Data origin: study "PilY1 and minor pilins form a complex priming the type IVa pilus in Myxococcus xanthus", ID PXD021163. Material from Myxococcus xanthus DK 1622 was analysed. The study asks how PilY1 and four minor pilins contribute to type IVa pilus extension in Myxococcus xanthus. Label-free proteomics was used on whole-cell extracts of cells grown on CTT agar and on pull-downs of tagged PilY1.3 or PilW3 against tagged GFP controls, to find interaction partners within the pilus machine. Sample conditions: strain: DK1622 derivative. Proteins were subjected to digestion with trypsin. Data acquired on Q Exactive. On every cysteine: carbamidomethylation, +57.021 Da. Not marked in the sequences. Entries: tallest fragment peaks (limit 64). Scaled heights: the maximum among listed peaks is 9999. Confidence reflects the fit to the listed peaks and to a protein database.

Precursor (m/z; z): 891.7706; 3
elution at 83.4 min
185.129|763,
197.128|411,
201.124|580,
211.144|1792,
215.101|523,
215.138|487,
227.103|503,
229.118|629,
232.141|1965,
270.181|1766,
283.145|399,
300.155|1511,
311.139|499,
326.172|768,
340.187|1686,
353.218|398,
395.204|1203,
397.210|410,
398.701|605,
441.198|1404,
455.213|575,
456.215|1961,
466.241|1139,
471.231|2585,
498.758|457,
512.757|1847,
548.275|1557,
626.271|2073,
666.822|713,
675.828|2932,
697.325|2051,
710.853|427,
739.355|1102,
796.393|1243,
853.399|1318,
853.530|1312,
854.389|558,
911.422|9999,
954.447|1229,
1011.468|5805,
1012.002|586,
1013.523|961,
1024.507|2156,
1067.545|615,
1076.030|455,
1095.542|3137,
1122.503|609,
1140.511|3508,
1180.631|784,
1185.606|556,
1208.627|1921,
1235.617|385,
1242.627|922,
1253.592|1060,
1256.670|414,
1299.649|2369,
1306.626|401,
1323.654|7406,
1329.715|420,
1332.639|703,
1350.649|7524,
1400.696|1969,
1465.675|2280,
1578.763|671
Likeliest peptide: RGEGAPEVDIALDPLEGTNLCAYGR (firm, 99%)
Modifications: only the fixed ones
Theoretical neutral mass: 2672.2864 Da
Error: +1.3 ppm
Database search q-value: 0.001
Taxon: Myxococcus xanthus
Fragment matches: 185.129 = internal IA, 201.124 = internal EV-CO, 211.144 = internal PL, 215.101 = internal VD, 227.103 = internal PE, 229.118 = internal EV, 232.141 = y2, 300.155 = internal DIA, 326.172 = internal PEV, 340.187 = internal PLE, 395.204 = y3, 397.210 = internal APEV, 398.701 = b8++, 441.198 = internal PEVD, 455.213 = internal DPLE, 456.215 = b9++, 466.241 = y4, 471.231 = b5, 512.757 = b10++, 548.275 = b11++, 626.271 = y5, 666.822 = y12-H2O++, 675.828 = y12++, 697.325 = b7, 710.853 = b14++, 739.355 = y6, 796.393 = b8, 853.399 = y7, 911.422 = b9, 954.447 = y8, 1011.468 = y9, 1024.507 = b10, 1067.545 = a11, 1095.542 = b11, 1122.503 = y10-H2O, 1140.511 = y10, 1180.631 = a12, 1208.627 = b12, 1253.592 = y11, 1306.626 = b13-NH3, 1323.654 = b13, 1332.639 = y12-H2O, 1350.649 = y12, 1465.675 = y13, 1578.763 = y14